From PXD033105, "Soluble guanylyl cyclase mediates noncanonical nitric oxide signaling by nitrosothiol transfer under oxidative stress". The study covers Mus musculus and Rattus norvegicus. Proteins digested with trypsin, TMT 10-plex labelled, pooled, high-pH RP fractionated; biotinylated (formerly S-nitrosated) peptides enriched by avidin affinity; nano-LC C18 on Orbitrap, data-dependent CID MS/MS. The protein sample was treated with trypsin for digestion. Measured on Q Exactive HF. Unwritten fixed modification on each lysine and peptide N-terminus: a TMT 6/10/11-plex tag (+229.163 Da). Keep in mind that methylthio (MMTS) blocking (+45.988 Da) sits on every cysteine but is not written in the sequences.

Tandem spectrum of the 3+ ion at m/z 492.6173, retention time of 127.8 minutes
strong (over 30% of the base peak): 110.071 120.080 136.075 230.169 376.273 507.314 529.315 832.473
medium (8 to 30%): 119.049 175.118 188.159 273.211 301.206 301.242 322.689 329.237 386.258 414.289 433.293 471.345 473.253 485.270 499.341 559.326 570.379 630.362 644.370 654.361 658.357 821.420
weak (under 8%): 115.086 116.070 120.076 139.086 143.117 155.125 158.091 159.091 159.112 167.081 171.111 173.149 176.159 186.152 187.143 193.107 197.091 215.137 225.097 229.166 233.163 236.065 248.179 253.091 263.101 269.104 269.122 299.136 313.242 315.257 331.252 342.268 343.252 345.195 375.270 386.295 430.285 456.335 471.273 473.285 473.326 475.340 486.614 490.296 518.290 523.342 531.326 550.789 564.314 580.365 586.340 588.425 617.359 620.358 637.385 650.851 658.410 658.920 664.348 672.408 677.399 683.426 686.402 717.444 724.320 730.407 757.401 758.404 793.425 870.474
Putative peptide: VGIAFDHMK (very strong)
Modifications: only the fixed ones | Formula: C62[13C]8H112N14[15N]2O16S | Precursor mass error: -4.8 ppm | Matched intensity: 52% | Bonds covered: 8 of 8 | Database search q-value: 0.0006 | Observed mass: 1474.830 Da | Order not shown by the fragments: none
Marked peaks: {"110.071": "imm(H)", "120.080": "imm(F)", "143.117": "internal GI-28", "171.111": "internal GI", "225.097": "internal DH-28", "230.169": "cleaved tag", "253.091": "internal DH", "263.101": "internal FD", "269.104": "internal HM", "301.242": "a1", "322.689": "y3(2+)", "329.237": "b1", "376.273": "y1", "386.258": "b2", "471.345": "a3", "485.270": "b7(2+)", "486.614": "p-18(3+)", "499.341": "b3", "507.314": "y2", "550.789": "b8(2+)", "570.379": "b4", "644.370": "y3", "717.444": "b5", "832.473": "b6"}